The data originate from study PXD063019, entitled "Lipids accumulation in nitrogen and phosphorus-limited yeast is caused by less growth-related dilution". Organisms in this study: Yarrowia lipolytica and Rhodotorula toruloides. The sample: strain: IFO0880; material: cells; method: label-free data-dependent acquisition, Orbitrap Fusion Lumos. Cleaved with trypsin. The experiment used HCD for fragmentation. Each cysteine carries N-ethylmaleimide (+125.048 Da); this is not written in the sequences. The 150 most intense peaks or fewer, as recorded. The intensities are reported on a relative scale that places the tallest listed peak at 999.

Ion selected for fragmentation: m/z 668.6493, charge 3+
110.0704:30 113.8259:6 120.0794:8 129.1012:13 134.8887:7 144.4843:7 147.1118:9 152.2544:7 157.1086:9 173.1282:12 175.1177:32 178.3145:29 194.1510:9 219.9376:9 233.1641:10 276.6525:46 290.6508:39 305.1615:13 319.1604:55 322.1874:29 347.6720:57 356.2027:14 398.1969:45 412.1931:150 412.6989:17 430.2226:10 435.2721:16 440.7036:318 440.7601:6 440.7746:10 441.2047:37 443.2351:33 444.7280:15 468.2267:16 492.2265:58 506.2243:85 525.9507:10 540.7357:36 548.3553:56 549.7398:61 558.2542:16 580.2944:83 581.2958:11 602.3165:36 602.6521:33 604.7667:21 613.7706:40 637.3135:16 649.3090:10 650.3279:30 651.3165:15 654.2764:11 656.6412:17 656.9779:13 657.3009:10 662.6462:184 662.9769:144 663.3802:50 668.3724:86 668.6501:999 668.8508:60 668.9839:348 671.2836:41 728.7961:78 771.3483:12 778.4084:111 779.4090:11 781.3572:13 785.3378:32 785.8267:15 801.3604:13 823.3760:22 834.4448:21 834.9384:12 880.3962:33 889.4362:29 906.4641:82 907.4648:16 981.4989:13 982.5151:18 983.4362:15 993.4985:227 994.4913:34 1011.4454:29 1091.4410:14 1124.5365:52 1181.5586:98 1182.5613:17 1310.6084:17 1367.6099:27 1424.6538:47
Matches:
#1 RQASHGGEGMSQDDLLFR (99%)
PTMs: none | Calculated mass: 2002.9279 Da | Error: -0.9 ppm | Explained intensity: 83% | Backbone bonds with an ion: 15 of 17 | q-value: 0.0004 | Precursor neutral mass: 2002.926 Da | Stretches of unproven order: R1-A3
Fragment matches:
175.1177,y1
322.1874,y2
435.2721,y3
548.3553,y4
663.3802,y5
778.4084,y6
906.4641,y7
993.4985,y8
1124.5365,y9
1181.5586,y10
1310.6084,y11
1367.6099,y12
1424.6538,y13
781.3572,y14^2
356.2027,b3
443.2351,b4
580.2944,b5
290.6508,b5^2
637.3135,b6
319.1604,b6^2
347.6720,b7^2
823.3760,b8
412.1931,b8^2
880.3962,b9
440.7036,b9^2
1011.4454,b10
506.2243,b10^2
549.7398,b11^2
613.7706,b12^2
671.2836,b13^2
728.7961,b14^2
785.3378,b15^2
157.1086,y1-H2O
305.1615,y2-NH3
889.4362,y7-NH3
444.7280,y7-H2O^2
540.7357,b11-H2O^2
604.7667,b12-H2O^2
662.6462,precursor-H2O^3
668.6501,precursor^3
110.0704,imm H
120.0794,imm F
412.6989,b8^2+i
441.2047,b9^2+i
581.2958,b5+i
662.9769,precursor-H2O^3+i
668.9839,precursor^3+i
779.4090,y6+i
907.4648,y7+i
1182.5613,y10+i